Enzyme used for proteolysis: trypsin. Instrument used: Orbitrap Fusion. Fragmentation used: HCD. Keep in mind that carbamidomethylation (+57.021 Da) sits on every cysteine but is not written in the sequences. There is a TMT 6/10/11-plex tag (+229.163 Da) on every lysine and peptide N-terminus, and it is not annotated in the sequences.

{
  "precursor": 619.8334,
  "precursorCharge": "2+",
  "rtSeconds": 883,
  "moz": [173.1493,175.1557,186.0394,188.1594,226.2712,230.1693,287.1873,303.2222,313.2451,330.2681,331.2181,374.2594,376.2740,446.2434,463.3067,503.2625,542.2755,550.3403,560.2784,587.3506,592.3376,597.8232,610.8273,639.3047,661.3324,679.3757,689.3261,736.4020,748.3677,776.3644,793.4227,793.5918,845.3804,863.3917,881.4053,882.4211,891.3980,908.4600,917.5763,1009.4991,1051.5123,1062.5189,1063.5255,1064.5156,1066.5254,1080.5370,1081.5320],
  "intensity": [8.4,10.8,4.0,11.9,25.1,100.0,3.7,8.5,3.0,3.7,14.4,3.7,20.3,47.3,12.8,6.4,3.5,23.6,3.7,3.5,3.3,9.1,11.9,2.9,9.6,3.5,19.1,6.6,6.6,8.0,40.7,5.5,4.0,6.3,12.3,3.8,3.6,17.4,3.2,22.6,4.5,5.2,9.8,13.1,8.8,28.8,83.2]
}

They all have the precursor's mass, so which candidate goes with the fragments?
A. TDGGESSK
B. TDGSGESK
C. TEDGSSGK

A

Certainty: 0.99
Ion assignments: 376.27 [y1+], 463.31 [y2+], 550.34 [y3+], 679.38 [y4+], 736.40 [y5+], 793.42 [y6+], 908.46 [y7+], 331.22 [b1+], 446.24 [b2+], 503.26 [b3+], 560.28 [b4+], 689.33 [b5+], 776.36 [b6+], 863.39 [b7+], 542.28 [b4-H2O+], 845.38 [b7-H2O+], 303.22 [a1+], 661.33 [a5+], 748.37 [a6+], 610.83 [p-H2O++], 230.17 [whole tag]